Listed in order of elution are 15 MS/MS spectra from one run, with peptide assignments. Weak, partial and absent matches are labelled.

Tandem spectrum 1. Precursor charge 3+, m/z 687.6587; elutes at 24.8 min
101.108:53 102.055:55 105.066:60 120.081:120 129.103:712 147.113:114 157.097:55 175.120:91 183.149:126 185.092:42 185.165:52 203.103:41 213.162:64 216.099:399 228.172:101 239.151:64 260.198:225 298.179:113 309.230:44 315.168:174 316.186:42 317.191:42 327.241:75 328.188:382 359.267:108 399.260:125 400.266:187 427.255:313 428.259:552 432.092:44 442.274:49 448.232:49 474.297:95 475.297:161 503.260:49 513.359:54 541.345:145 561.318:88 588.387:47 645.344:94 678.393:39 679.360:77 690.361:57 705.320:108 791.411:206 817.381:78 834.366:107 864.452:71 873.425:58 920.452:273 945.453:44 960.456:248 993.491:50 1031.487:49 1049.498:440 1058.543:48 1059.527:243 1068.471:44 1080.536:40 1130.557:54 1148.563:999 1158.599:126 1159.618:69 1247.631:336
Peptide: VRPPVEGEESFESDQAER
Confidence: fairly high
Close rivals: nothing close
PTMs: none | Monoisotopic mass: 2059.9447 Da | Cleavages seen: 8 of 17 | Protein match: Alanine aminotransferase, mitochondrial (ALT1, P52893) | Species: Saccharomyces cerevisiae | Peptide ends: one end was not made by the enzyme
Labelled peaks: imm E = 102.055 | b2-NH3 2+ = 120.081 | y1 = 175.120 | b2-NH3 = 239.151 | y4 = 503.260 | b6 = 678.393 | y6 = 705.320 | y7 = 834.366 | b8 = 864.452 | b9 = 993.491 | y9 = 1068.471 | b10 = 1080.536

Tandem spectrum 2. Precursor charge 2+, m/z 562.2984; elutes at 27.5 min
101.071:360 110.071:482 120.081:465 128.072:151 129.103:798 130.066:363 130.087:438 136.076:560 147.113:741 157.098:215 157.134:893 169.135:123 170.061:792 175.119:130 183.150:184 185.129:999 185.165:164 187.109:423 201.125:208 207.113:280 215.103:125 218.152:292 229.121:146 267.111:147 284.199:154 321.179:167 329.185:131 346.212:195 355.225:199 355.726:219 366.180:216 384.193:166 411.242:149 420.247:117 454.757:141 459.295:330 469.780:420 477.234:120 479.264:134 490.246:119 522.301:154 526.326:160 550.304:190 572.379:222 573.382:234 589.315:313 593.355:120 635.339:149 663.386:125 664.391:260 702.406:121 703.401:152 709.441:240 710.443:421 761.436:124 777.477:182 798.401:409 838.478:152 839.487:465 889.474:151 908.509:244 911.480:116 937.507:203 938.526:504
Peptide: NPIYNSLSSK selected as M+1
Confidence: fairly high
Close rivals: nothing close
PTMs: none | Monoisotopic mass: 1121.5717 Da | Cleavages seen: 5 of 9 | Protein match: Putative COX1/OXI3 intron 2 protein (AI2, P03876) | Species: Saccharomyces cerevisiae
Labelled peaks: y1-H2O = 129.103 | y1-NH3 = 130.087 | imm Y = 136.076 | y1 = 147.113 | y3 = 321.179 | y6 = 635.339 | y7 = 798.401 | y8 = 911.480

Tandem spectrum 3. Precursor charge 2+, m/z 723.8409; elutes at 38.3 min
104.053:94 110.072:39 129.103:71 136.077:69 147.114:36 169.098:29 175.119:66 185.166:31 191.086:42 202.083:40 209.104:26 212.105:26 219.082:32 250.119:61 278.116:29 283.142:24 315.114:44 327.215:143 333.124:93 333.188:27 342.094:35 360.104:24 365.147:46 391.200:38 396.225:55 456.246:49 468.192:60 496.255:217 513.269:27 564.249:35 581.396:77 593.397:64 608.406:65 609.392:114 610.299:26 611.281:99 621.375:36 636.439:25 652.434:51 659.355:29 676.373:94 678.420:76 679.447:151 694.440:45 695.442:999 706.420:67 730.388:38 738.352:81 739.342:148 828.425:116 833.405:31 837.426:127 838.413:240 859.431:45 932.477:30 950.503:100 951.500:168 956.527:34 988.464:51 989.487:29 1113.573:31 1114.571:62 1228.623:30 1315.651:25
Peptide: MSNYLVQN(deam)YGTR
Confidence: fairly high
Close rivals: nothing close
PTMs: deamidation on N8 | Monoisotopic mass: 1445.6609 Da | Cleavages seen: 10 of 11 | Protein match: Glycerol-3-phosphate dehydrogenase, mitochondrial (GUT2, P32191) | Species: Saccharomyces cerevisiae
Labelled peaks: imm M = 104.053 | imm Y = 136.077 | y1 = 175.119 | a2 = 191.086 | b2 = 219.082 | b3-H2O = 315.114 | b3 = 333.124 | y3 = 333.188 | int SNY = 365.147 | int NYL = 391.200 | int LVQN(deam) = 456.246 | y4 = 496.255 | y5 = 611.281 | y6 = 739.342 | y7 = 838.413 | y8 = 951.500 | y9 = 1114.571 | y10 = 1228.623 | y11 = 1315.651

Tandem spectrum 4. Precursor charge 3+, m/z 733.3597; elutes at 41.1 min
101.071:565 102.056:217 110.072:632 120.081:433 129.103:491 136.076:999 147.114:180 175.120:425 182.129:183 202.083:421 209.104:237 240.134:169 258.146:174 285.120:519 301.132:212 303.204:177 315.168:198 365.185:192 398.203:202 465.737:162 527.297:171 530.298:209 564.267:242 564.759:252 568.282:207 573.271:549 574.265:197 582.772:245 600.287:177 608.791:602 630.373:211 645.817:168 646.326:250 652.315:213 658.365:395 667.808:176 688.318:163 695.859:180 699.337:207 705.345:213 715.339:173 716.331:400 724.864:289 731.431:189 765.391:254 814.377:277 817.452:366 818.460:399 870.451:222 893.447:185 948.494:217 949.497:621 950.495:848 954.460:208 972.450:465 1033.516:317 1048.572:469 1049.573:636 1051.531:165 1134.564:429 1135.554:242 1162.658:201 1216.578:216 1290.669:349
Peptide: TFGM(ox)HININTSAQLDYQAR selected as M+2
Confidence: low
Close rivals: nothing close
Labelled peaks: imm Q = 101.071 | imm H = 110.072 | imm F = 120.081 | imm Y = 136.076 | y1 = 175.120 | b8 2+ = 465.737 | b10-H2O 2+ = 564.267 | b10-NH3 2+ = 564.759 | y10-NH3 2+ = 568.282 | b10 2+ = 573.271 | y5 = 652.315 | b13 2+ = 716.331 | y6 = 765.391 | y7 = 893.447 | y9-H2O = 1033.516 | y9 = 1051.531 | y10-H2O = 1134.564 | y10-NH3 = 1135.554

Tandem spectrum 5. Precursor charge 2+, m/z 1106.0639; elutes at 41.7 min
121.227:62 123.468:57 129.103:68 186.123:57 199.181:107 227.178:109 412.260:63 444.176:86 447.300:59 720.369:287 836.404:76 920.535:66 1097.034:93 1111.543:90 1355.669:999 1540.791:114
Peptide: ILANEEGKPFYLDANSATTR selected as M+1
Confidence: fairly high
Close rivals: nothing close
PTMs: none | Monoisotopic mass: 2209.1015 Da | Cleavages seen: 6 of 19 | Protein match: Cytochrome B pre-mRNA-processing protein 2 (CBP2, P03874) | Species: Saccharomyces cerevisiae
Labelled peaks: int GK = 186.123 | a2 = 199.181 | b2 = 227.178 | b4 = 412.260 | int ANEE = 444.176 | y7 = 720.369 | y10 = 1111.543 | y12 = 1355.669 | y14 = 1540.791

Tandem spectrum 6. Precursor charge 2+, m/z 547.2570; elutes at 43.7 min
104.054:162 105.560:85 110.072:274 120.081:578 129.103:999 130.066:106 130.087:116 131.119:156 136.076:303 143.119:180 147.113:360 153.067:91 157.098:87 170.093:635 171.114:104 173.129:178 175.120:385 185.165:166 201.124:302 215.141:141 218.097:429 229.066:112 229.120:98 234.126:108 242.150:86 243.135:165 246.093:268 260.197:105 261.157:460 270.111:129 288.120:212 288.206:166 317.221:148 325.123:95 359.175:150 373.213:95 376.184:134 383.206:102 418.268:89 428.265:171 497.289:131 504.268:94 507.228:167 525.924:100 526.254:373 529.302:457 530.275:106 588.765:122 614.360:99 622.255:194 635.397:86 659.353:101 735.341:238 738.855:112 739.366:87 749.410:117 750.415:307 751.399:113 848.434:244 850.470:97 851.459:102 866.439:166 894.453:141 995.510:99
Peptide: NMLLDMN(deam)NK
Confidence: fairly high
Close rivals: NMLLDMNN(deam)K, very low
The peaks do not settle the modification site.
PTMs: deamidation on N7 | Monoisotopic mass: 1092.4944 Da | Cleavages seen: 7 of 8 | Protein match: Small ribosomal subunit protein uS3m (VAR1, P02381) | Species: Saccharomyces cerevisiae
Labelled peaks (first sequence): imm M = 104.054 | y1-H2O = 129.103 | y1-NH3 = 130.087 | y1 = 147.113 | a2 = 218.097 | b2-NH3 = 229.066 | b2 = 246.093 | y2 = 261.157 | b3 = 359.175 | y3 = 376.184 | y4 = 507.228 | y5 = 622.255 | y6 = 735.341 | y7 = 848.434

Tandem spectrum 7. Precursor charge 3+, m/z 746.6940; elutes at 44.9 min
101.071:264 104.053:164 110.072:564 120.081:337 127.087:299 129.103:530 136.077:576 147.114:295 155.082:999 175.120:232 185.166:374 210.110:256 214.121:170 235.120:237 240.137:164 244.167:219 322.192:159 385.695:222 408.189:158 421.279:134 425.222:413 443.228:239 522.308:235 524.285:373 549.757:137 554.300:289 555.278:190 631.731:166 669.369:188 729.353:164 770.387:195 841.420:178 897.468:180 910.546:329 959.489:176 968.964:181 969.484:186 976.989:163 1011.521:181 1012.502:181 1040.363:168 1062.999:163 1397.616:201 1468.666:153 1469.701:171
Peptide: PGMPHLHAQEENNNFSIFR
Confidence: high
Close rivals: nothing close
PTMs: none | Monoisotopic mass: 2237.0436 Da | Cleavages seen: 12 of 18 | Protein match: Small ribosomal subunit protein uS5m (MRPS5, P33759) | Species: Saccharomyces cerevisiae
Labelled peaks: imm Q = 101.071 | imm M = 104.053 | imm H = 110.072 | imm F = 120.081 | a2 = 127.087 | b2 = 155.082 | y1 = 175.120 | int PH = 235.120 | y2 = 322.192 | b7 2+ = 385.695 | y4 = 522.308 | b10 2+ = 549.757 | y5 = 669.369 | b7 = 770.387 | b8 = 841.420 | y7 = 897.468 | b9 = 969.484 | y16 2+ = 976.989 | y8 = 1011.521 | y12 = 1468.666

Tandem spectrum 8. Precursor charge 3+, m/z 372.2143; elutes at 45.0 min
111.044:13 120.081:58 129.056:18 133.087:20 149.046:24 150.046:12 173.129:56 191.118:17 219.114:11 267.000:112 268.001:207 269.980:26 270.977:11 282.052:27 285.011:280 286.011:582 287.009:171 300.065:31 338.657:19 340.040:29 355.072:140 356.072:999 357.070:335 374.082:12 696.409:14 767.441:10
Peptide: SIFAAVEHIK
Confidence: low
Close rivals: nothing close
Labelled peaks: imm F = 120.081 | a2 = 173.129 | y6 = 696.409 | y7 = 767.441

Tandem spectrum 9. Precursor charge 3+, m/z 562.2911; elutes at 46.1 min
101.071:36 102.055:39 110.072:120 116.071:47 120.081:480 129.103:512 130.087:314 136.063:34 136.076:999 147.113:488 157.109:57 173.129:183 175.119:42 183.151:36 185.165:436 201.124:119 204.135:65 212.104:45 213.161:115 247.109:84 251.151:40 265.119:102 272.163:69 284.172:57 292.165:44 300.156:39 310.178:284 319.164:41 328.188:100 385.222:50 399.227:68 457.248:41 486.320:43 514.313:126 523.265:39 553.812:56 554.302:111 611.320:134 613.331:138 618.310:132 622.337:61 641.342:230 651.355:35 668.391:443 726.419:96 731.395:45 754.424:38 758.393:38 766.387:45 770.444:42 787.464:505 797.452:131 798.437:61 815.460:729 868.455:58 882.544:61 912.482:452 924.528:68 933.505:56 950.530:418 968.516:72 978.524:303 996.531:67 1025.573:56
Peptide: EYSPNLIHLPTTN(deam)GK
Confidence: medium
Close rivals: nothing close
Labelled peaks: a1 = 102.055 | imm H = 110.072 | y1-H2O = 129.103 | y1-NH3 = 130.087 | imm Y = 136.076 | y1 = 147.113 | y2 = 204.135 | a2 = 265.119 | int PTT = 300.156 | y3 = 319.164 | y6 = 618.310 | y7 = 731.395 | y8 = 868.455

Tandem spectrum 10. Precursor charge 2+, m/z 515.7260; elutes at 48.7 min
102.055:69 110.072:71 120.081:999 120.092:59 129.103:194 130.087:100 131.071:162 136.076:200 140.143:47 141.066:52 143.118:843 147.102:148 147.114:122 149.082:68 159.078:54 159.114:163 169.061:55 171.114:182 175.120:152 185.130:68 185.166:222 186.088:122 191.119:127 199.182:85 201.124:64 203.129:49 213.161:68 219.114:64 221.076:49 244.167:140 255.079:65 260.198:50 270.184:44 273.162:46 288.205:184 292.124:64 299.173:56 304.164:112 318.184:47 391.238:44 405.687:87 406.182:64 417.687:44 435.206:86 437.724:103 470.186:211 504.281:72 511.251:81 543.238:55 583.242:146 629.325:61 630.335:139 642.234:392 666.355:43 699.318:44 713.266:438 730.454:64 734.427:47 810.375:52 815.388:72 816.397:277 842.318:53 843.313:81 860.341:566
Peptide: GIFAGDINSD plus a sodium ion in place of a proton (+21.982 Da), site not determined
Confidence: fairly high
Close rivals: nothing close
Protein match: Cytochrome c oxidase subunit 12, mitochondrial (COX12, Q01519) | Species: Saccharomyces cerevisiae
Labelled peaks: imm F = 120.081 | a2 = 143.118 | b2 = 171.114 | int FA-CO = 191.119 | int FA = 219.114 | y2 = 221.076 | b3 = 318.184 | b6 = 583.242 | y6 = 642.234 | y7 = 713.266 | b8 = 810.375 | y8-H2O = 842.318 | y8-NH3 = 843.313 | y8 = 860.341

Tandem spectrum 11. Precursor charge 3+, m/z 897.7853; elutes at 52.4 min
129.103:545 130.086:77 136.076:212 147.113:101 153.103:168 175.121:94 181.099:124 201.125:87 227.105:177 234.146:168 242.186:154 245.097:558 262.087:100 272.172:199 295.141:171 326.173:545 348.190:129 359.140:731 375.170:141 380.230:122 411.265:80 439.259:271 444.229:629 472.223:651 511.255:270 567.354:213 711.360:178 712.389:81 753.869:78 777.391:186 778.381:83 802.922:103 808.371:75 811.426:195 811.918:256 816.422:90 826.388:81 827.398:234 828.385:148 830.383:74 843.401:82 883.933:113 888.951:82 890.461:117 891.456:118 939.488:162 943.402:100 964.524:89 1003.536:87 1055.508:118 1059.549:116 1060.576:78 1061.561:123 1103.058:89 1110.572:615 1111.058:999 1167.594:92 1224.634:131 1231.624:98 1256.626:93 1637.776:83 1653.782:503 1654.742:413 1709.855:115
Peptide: PM(ox)NIPEVLKPGQDTTDLDSIYNSK
Confidence: fairly high
Close rivals: nothing close
PTMs: oxidation on M2 | Monoisotopic mass: 2690.3109 Da | Cleavages seen: 12 of 23 | Protein match: Protein FMP25, mitochondrial (FMP25, Q08023) | Species: Saccharomyces cerevisiae
Labelled peaks: y1-H2O = 129.103 | y1-NH3 = 130.086 | imm Y = 136.076 | y1 = 147.113 | b2-CH4SO = 181.099 | y2 = 234.146 | b2 = 245.097 | b3-CH4SO = 295.141 | int PEV = 326.173 | y3 = 348.190 | b3 = 359.140 | int M(ox)NI = 375.170 | int IPEV = 439.259 | a4 = 444.229 | b4 = 472.223 | y4 = 511.255 | int PEVLK = 567.354 | y6 = 711.360 | y22 3+ = 816.422 | y7 = 826.388 | y15 2+ = 827.398 | y8 = 939.488 | y20 2+ = 1110.572 | y11 = 1256.626 | y15 = 1653.782

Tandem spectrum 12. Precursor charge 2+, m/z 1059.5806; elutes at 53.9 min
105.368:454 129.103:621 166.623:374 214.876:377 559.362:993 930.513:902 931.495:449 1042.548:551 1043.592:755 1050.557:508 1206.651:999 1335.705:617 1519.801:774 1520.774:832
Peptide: KLNELGQQYIANADLSALR selected as M+1
Confidence: fairly high
Close rivals: nothing close
PTMs: none | Monoisotopic mass: 2116.1277 Da | Cleavages seen: 5 of 18 | Protein match: RNA-binding protein RMD9, mitochondrial (RMD9, P53140) | Species: Saccharomyces cerevisiae
Labelled peaks: y5 = 559.362 | y9 = 930.513 | y10 = 1043.592 | parent-NH3 2+ = 1050.557 | y11 = 1206.651 | y14 = 1519.801

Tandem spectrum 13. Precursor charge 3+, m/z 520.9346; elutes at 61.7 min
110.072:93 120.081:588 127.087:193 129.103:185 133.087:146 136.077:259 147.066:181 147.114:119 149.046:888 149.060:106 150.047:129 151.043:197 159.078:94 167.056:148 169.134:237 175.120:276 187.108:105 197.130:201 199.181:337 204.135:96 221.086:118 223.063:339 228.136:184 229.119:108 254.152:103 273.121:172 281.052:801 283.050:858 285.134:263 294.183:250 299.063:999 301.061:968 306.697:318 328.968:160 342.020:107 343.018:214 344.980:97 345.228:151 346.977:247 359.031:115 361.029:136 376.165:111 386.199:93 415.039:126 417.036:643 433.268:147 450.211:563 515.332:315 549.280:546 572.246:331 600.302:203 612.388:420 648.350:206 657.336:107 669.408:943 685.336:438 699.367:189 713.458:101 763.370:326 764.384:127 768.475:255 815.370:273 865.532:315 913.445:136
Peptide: FHTDAIIDVVGW(diox)R
Confidence: fairly high
Close rivals: nothing close
PTMs: dioxidation on W12 | Monoisotopic mass: 1559.7732 Da | Cleavages seen: 8 of 12 | Protein match: 2-oxoglutarate dehydrogenase, mitochondrial (KGD1, P20967) | Species: Saccharomyces cerevisiae
Labelled peaks: imm H = 110.072 | imm F = 120.081 | y1 = 175.120 | b2 = 285.134 | y2-NH3 = 376.165 | y3 = 450.211 | y4 = 549.280 | b5 = 572.246 | y5 = 648.350 | a6 = 657.336 | b6 = 685.336 | y6 = 763.370 | b8 = 913.445

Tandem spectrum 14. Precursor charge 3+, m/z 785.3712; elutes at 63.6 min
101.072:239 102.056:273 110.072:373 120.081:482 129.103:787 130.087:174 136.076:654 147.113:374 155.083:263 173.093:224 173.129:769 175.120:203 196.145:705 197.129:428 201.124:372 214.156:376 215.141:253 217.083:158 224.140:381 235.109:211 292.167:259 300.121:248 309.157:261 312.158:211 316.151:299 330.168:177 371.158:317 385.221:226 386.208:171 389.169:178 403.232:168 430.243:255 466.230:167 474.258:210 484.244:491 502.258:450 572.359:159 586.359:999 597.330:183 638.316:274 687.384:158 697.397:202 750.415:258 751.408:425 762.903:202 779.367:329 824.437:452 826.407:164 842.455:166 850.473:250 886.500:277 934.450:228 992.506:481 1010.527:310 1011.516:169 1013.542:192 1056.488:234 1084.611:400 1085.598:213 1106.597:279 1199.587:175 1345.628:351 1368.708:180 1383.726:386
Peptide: QLEDSEDFLEHWHDVAGGIR selected as M+1
Confidence: fairly high
Close rivals: nothing close
PTMs: none | Monoisotopic mass: 2352.0771 Da | Cleavages seen: 8 of 19 | Protein match: Glutathione S-transferase omega-like 2 (ECM4, P36156) | Species: Saccharomyces cerevisiae
Labelled peaks: a1 = 101.072 | imm E = 102.056 | imm H = 110.072 | imm F = 120.081 | y1 = 175.120 | a2 = 214.156 | b2-H2O = 224.140 | y4-NH3 = 385.221 | y6 = 572.359 | y7 = 687.384 | parent-NH3 3+ = 779.367 | y8 = 824.437 | y14 2+ = 826.407 | y16 2+ = 934.450 | y9-H2O = 992.506 | y9 = 1010.527 | y18 2+ = 1056.488

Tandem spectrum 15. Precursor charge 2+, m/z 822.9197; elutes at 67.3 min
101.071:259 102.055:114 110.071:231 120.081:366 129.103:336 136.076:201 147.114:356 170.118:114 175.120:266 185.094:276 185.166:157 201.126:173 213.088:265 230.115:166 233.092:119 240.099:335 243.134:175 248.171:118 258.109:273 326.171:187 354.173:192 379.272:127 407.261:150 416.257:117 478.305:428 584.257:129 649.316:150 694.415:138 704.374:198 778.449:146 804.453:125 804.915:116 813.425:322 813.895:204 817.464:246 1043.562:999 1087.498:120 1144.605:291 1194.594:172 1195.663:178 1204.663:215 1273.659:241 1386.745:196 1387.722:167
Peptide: QELETPELWETLR selected as M+1
Confidence: high
Close rivals: nothing close
PTMs: none | Monoisotopic mass: 1642.8203 Da | Cleavages seen: 7 of 12 | Protein match: ATP-dependent RNA helicase MRH4, mitochondrial (MRH4, P53166) | Species: Saccharomyces cerevisiae
Labelled peaks: a1 = 101.071 | imm E = 102.055 | y1 = 175.120 | a2 = 230.115 | b2-H2O = 240.099 | int EL = 243.134 | b2 = 258.109 | b3-NH3 = 354.173 | b5-NH3 = 584.257 | y5 = 704.374 | parent-H2O 2+ = 813.425 | parent-NH3 2+ = 813.895 | y6 = 817.464 | y8 = 1043.562 | y9 = 1144.605 | y10 = 1273.659 | y11 = 1386.745

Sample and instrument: Species sampled: Saccharomyces cerevisiae. Conditions of this sample: material: mitochondria; genotype: wild type; method: Orbitrap Exploris 480, DDA positive mode. Protease: trypsin. Precursor fragmentation: HCD.